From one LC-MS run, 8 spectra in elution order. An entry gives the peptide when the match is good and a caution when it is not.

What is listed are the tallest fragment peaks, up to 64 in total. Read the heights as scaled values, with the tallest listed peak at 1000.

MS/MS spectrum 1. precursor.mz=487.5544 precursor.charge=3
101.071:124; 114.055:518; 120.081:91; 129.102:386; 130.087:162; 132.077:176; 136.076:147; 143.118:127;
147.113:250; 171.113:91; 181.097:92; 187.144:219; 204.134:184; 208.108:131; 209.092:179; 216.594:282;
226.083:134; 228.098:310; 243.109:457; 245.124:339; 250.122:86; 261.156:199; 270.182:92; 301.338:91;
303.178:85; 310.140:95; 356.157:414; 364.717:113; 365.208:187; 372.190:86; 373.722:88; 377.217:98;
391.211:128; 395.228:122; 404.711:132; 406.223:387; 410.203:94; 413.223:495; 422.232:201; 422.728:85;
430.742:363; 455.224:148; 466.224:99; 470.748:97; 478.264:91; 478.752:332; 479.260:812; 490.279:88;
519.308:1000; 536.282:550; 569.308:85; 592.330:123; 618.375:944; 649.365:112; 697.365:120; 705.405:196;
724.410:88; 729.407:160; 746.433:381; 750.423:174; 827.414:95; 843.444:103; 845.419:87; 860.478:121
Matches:
  NREGYEM(ox)VFDGK - very weak, 35%
Peak identities: y1+ = 147.113; y2+ = 204.134; y4+ = 466.224; y1-H2O+ = 129.102; y1-NH3+ = 130.087; immonium F = 120.081; immonium Y = 136.076

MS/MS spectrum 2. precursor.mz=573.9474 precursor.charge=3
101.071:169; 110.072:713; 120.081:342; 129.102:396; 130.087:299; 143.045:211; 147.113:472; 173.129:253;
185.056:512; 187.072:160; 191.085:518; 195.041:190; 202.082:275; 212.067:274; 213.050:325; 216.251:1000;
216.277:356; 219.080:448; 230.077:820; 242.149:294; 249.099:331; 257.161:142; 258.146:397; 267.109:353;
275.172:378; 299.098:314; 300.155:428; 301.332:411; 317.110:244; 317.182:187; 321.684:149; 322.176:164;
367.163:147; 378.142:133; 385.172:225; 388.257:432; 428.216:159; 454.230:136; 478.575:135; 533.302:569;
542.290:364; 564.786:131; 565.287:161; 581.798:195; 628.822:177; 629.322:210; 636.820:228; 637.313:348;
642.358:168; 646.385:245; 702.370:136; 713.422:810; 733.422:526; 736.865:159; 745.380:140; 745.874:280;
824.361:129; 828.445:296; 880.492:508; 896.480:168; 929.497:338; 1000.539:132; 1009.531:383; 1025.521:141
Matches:
  DNSIQH(ox)EFSLTREK - moderate, 75%
Peak identities: y1+ = 147.113; y4+ = 533.302; y5+ = 646.385; y6+ = 733.422; y7+ = 880.492; y8+ = 1009.531; y9++ = 581.798; y11++ = 702.370; y12++ = 745.874; b2+ = 230.077; b3+ = 317.110; y1-H2O+ = 129.102; y1-NH3+ = 130.087; y2-H2O+ = 258.146; y10-H2O++ = 636.820; y10-NH3++ = 637.313; b2-H2O+ = 212.067; b2-NH3+ = 213.050; b3-H2O+ = 299.098; a2+ = 202.082; internal-IQ = 242.149; immonium Q = 101.071; immonium H = 110.072; immonium F = 120.081

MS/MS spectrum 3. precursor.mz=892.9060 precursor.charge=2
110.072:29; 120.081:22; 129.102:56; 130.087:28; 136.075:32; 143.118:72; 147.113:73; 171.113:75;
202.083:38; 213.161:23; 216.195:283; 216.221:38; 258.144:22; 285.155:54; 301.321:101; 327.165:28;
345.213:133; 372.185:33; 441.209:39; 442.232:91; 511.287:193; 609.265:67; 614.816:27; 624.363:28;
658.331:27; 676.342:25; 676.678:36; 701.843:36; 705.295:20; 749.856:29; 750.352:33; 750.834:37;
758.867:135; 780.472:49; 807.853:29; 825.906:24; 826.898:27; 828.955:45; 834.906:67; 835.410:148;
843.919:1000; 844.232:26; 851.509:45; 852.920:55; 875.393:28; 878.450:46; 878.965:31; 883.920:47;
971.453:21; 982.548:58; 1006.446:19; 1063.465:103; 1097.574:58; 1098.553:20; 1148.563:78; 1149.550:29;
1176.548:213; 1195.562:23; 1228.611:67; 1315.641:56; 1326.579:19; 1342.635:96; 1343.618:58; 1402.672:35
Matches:
  GLNSSMDMARLPS(ph)PTK - very strong, 99%
Modifications: phosphorylation on S13 | Cleavages seen: 9 of 15 | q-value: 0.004 | Order taken from the database: G1-L2, S5-M6, D7-A9, P12-S13, P14-T15
Peak identities: y1+ = 147.113; y3+ = 345.213; y5+ = 609.265; y7+ = 878.450; y10+ = 1195.562; y13++ = 750.834; y14++ = 807.853; b2+ = 171.113; b3+ = 285.155; b4+ = 372.185; b10+ = 1063.465; b11+ = 1176.548; y1-H2O+ = 129.102; y1-NH3+ = 130.087; y5-H3PO4+ = 511.287; y7-H3PO4+ = 780.472; y8-H3PO4+ = 851.509; y9-H3PO4+ = 982.548; y10-H3PO4+ = 1097.574; y11-H3PO4+ = 1228.611; y11-H3PO4++ = 614.816; y12-H3PO4+ = 1315.641; y12-H3PO4++ = 658.331; y13-H3PO4+ = 1402.672; y13-H3PO4++ = 701.843; y14-H3PO4++ = 758.867; b5-H2O+ = 441.209; b13-H3PO4+ = 1342.635; a2+ = 143.118; prec-H3PO4++ = 843.919; internal-NS = 202.083

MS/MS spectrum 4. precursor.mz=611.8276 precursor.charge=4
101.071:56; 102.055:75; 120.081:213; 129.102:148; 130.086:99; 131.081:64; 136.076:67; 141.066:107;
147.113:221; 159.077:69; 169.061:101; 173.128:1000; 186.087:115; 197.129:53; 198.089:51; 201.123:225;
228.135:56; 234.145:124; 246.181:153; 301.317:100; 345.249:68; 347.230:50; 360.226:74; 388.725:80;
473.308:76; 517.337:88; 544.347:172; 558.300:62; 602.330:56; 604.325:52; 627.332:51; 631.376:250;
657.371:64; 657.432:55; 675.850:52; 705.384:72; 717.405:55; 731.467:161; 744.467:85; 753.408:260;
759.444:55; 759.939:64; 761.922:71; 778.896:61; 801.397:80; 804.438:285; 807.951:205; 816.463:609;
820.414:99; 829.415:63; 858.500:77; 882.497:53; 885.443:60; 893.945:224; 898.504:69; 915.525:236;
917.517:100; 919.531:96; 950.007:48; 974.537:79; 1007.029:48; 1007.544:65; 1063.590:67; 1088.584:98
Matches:
  ANPRFPESLTRDTATEIAINVK via the M+1 peak - strong, 90%
Modifications: none | Cleavages seen: 10 of 21 | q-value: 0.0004 | Order taken from the database: A1-N2, P3-E7, S8-A14
Peak identities: y1+ = 147.113; y2+ = 246.181; y3+ = 360.226; y4+ = 473.308; y5+ = 544.347; y6+ = 657.432; y15++ = 816.463; y20+++ = 753.408; b2+ = 186.087; b14++ = 778.896; b15++ = 829.415; b16++ = 893.945; y1-H2O+ = 129.102; y1-NH3+ = 130.086; y15-NH3++ = 807.951; b2-NH3+ = 169.061; b15-H2O++ = 820.414; b16-NH3++ = 885.443; immonium E = 102.055; immonium F = 120.081

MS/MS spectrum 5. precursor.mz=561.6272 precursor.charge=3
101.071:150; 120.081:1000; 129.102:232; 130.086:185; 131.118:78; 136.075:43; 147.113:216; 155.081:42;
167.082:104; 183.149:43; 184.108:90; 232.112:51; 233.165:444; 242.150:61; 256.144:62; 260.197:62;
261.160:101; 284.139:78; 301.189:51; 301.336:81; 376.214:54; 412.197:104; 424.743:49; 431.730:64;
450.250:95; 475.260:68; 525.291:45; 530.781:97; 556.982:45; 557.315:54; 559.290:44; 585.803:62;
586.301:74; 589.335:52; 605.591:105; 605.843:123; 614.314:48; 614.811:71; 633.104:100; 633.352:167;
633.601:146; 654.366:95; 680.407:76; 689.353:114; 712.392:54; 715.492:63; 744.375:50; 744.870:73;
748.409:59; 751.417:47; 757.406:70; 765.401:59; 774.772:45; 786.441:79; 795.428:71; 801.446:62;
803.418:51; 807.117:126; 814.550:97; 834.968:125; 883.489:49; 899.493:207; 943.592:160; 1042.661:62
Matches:
  QMPWQLPLEQREK - moderate, 70%
Peak identities: y1+ = 147.113; y5+ = 689.353; y7+ = 899.493; y7++ = 450.250; y11++ = 712.392; y11+++ = 475.260; y1-H2O+ = 129.102; y1-NH3+ = 130.086; a1+ = 101.071; a2+ = 232.112

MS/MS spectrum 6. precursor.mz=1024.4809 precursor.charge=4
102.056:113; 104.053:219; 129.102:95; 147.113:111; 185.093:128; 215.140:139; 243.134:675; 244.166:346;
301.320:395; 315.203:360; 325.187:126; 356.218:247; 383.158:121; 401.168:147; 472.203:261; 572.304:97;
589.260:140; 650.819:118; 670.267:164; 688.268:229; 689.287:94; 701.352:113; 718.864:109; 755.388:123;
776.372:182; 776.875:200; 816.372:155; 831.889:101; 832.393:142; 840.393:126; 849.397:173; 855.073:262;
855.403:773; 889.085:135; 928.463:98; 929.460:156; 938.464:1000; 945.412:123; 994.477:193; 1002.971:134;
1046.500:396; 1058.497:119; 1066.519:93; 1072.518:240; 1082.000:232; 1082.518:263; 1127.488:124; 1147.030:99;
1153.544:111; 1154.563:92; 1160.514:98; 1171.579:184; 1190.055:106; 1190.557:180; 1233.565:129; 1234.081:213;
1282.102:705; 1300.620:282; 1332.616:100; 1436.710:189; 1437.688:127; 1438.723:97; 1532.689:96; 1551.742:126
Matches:
  IELPNSTSTEVEMTPSSEASEPVQNGNLSHN(deam)IEAADAPK - moderate, 75%
  IELPNSTSTEVEMTPSSEASEPVQN(deam)GNLSHNIEAADAPK - very weak, 10%
The peaks do not settle the modification site.
Peak identities (top candidate): y1+ = 147.113; y2+ = 244.166; y3+ = 315.203; y6+ = 572.304; y7+ = 701.352; y9+ = 929.460; y10+ = 1066.519; y11+ = 1153.544; y14+ = 1437.688; y15+ = 1551.742; y15++ = 776.372; y16++ = 840.393; y18++ = 938.464; y19++ = 1002.971; y20++ = 1046.500; y21++ = 1082.000; y23++ = 1190.055; y24++ = 1233.565; y25++ = 1282.102; y25+++ = 855.073; y26++ = 1332.616; b2+ = 243.134; b3+ = 356.218; b7+ = 755.388; b10+ = 1072.518; b11+ = 1171.579; b12+ = 1300.620; b14+ = 1532.689; y1-H2O+ = 129.102; y16-NH3++ = 831.889; y19-NH3++ = 994.477; b11-NH3+ = 1154.563; a2+ = 215.140; internal-PS = 185.093; internal-LPN = 325.187; internal-PSSE = 401.168; internal-PSSEA = 472.203; immonium E = 102.056; immonium M = 104.053; y15++ isotope = 776.875; y16-NH3++ isotope = 832.393; y25+++ isotope = 855.403; y23++ isotope = 1190.557

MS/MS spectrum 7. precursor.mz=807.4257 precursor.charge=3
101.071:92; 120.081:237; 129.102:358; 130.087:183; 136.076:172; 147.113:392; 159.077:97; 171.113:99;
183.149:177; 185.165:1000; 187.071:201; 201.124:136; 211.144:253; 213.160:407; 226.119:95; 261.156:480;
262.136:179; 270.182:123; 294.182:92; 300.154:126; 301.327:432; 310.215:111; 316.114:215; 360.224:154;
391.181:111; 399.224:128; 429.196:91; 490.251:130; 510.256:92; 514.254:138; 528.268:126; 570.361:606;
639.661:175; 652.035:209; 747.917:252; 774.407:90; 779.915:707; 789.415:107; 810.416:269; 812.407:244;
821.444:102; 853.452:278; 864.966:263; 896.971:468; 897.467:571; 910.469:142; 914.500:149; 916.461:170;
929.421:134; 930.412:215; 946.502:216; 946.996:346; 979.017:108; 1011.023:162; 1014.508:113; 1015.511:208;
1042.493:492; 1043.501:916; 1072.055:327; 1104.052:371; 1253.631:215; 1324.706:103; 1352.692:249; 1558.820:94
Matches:
  VLGEEVSFPLTM(ox)GRLGQVVEDK via the M+1 peak - strong, 95%
Modifications: oxidation on M12 | Cleavages seen: 12 of 21 | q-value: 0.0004 | Order taken from the database: V1-L2, P9-L15, G16-V18
Peak identities: y1+ = 147.113; y2+ = 262.136; y3+ = 391.181; y4+ = 490.251; y7+ = 774.407; y14+ = 1558.820; y14++ = 779.915; y15++ = 853.452; y16++ = 896.971; y17++ = 946.502; y18++ = 1011.023; y20++ = 1104.052; b2+ = 213.160; b3+ = 270.182; b4+ = 399.224; b5+ = 528.268; y1-H2O+ = 129.102; y1-NH3+ = 130.087; y14-CH4SO++ = 747.917; y16-CH4SO++ = 864.966; y17-CH4SO++ = 914.500; y18-CH4SO++ = 979.017; y20-CH4SO++ = 1072.055; b5-H2O+ = 510.256; a2+ = 185.165; internal-LGE = 300.154; internal-GEE = 316.114; internal-LGEE = 429.196; immonium Q = 101.071; immonium F = 120.081; y16++ isotope = 897.467; y17++ isotope = 946.996

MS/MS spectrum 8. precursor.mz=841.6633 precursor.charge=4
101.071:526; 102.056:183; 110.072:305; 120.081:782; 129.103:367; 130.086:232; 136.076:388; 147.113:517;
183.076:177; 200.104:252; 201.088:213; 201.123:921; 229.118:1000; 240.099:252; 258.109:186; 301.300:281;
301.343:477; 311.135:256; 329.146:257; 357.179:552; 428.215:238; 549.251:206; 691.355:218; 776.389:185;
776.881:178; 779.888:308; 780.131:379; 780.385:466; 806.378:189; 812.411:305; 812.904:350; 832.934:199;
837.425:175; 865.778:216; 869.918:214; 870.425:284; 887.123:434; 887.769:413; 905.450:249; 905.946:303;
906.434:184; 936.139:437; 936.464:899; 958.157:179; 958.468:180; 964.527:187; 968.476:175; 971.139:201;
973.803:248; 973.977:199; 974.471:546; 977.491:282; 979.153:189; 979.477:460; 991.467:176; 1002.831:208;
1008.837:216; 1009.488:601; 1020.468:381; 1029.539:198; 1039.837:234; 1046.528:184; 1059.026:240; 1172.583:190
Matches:
  VEQAEFSDLNLVAHANGGFSVDM(ox)EVLRN(deam)GVK via the M+1 peak - weak, 45%
  VEQAEFSDLNLVAHAN(deam)GGFSVDM(ox)EVLRNGVK via the M+1 peak - weak, 40%
Peak identities (top candidate): y1+ = 147.113; y17++ = 905.450; y18++ = 973.977; y19++ = 1009.488; y20++ = 1059.026; y22++ = 1172.583; y25+++ = 887.123; y26+++ = 936.139; y27+++ = 979.153; y28+++ = 1002.831; b2+ = 229.118; b3+ = 357.179; b4+ = 428.215; b15++ = 812.904; b16++ = 869.918; b29+++ = 1039.837; y1-H2O+ = 129.103; y1-NH3+ = 130.086; y19-CH4SO++ = 977.491; b19-H2O++ = 991.467; a2+ = 201.123; internal-AE-H2O = 183.076; internal-QA = 200.104; internal-AE = 201.088; internal-EQ-H2O = 240.099; internal-EQ = 258.109; internal-EQA-H2O = 311.135; internal-EQA = 329.146; immonium Q = 101.071; immonium E = 102.056; immonium H = 110.072; immonium F = 120.081; b16++ isotope = 870.425; y17++ isotope = 905.946; y18++ isotope = 974.471

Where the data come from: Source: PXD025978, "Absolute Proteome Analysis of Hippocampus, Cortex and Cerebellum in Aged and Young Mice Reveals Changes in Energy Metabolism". The sample was sourced from Mus musculus. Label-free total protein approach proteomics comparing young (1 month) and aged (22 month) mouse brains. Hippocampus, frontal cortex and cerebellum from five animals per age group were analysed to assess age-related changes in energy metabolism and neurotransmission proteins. Recorded for this sample: strain: C57BL/10J; extract: SDS lysate, MED FASP LysC and trypsin digest. The protein sample was treated with trypsin for digestion. For these measurements the instrument was Q Exactive HF and fragmentation was done by HCD.